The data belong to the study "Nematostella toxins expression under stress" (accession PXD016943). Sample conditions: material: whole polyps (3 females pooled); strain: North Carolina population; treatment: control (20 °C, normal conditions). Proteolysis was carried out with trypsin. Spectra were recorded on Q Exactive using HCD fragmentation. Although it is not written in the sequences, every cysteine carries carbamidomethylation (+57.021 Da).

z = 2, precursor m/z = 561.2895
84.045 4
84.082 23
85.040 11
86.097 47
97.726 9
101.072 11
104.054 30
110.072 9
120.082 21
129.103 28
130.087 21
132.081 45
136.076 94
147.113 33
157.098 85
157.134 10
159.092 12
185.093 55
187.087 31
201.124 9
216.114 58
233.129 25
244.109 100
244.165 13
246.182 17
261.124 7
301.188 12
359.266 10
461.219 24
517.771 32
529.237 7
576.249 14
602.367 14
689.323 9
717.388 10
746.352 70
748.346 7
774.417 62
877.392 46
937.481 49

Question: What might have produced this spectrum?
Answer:
  SPYGDGWIVK, 0.99

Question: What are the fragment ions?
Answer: Imm-K-17 at 84.082, Imm-L/I at 86.097, y(1)-18 at 129.103, y(1)-17 at 130.087, Imm-Y at 136.076, y(1) at 147.113, a(2) at 157.098, Imm-W at 159.092, b(2) at 185.093, int GW-28 at 216.114, int PY-28 at 233.129, int GW at 244.109, y(2) at 246.182, int PY at 261.124, y(3) at 359.266, y(9)^2 at 517.771, y(5) at 602.367, y(6) at 717.388, y(7) at 774.417, y(8) at 937.481

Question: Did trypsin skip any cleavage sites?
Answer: No site was missed.

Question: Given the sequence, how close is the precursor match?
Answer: Theoretical m/z 561.2849; mass error +8.1 ppm.